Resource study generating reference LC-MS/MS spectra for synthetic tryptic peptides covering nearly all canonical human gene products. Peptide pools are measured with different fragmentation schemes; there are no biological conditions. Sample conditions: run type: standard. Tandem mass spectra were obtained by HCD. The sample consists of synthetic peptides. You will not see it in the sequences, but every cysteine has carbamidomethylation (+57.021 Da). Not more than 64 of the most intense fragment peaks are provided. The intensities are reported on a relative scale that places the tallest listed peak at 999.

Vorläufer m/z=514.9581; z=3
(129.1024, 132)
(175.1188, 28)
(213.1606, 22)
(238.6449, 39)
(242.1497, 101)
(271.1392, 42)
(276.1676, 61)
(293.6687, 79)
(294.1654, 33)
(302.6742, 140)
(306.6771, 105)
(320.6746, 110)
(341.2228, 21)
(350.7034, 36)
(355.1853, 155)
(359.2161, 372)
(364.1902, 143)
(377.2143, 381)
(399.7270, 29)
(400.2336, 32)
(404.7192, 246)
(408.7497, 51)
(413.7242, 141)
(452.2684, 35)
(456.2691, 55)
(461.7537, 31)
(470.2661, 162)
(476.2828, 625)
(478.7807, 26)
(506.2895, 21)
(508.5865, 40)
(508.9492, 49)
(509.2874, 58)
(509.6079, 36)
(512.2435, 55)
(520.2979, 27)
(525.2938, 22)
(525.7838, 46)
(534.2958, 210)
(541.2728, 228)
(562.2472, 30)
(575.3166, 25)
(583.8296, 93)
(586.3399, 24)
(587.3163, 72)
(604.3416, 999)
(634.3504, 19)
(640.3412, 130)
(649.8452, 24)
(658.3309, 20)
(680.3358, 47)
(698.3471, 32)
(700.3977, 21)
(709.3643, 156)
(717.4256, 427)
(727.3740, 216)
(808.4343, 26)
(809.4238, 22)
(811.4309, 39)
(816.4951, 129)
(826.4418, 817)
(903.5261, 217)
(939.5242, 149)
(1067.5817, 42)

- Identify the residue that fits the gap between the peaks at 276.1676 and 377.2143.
  The difference is 101.0467, which corresponds to threonine (T), residue mass 101.0477.

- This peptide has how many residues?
  Its length is 14 residues.

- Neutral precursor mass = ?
  1541.852 Da; that is (m/z − 1.00728) times 3.

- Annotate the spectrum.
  {"y1": 175.1188, "y2": 276.1676, "y3": 377.2143, "y4": 476.2828, "y4^2": 238.6449, "y5": 604.3416, "y5^2": 302.6742, "y6": 717.4256, "y6^2": 359.2161, "y7": 816.4951, "y7^2": 408.7497, "y8": 903.5261, "y8^2": 452.2684, "b5": 541.2728, "b5^2": 271.1392, "b6": 640.3412, "b6^2": 320.6746, "b7": 727.3740, "b7^2": 364.1902, "b8": 826.4418, "b8^2": 413.7242, "b9": 939.5242, "b9^2": 470.2661, "b10": 1067.5817, "b10^2": 534.2958, "b11^2": 583.8296, "b12^2": 634.3504, "y5-NH3": 587.3163, "y5-H2O^2": 293.6687, "y6-NH3": 700.3977, "y6-NH3^2": 350.7034, "y7-NH3^2": 400.2336, "b7-H2O": 709.3643, "b7-H2O^2": 355.1853, "b8-H2O": 808.4343, "b8-H2O^2": 404.7192, "b9-NH3^2": 461.7537, "b10-H2O^2": 525.2938, "b10-NH3^2": 525.7838, "b11-NH3^2": 575.3166, "parent-H2O^3": 508.9492, "parent-NH3^3": 509.2874, "VI internal": 213.1606, "IQ internal": 242.1497, "PSNNV internal": 512.2435}

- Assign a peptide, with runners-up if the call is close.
  #1 KPSNNVSVIQVTTR 0.99

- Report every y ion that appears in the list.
  y1, y2, y3, y4, y5, y6, y7 and y8.

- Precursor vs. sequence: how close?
  The calculated m/z equals 514.9581; accordingly, the error equals -0.1 ppm.

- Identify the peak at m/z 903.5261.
  What appears at m/z 903.5261 is y8, namely the last 8 residues (SVIQVTTR), charge 1+.

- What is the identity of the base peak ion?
  The m/z 604.3416 peak is y5, meaning the last 5 residues (QVTTR), charge 1+.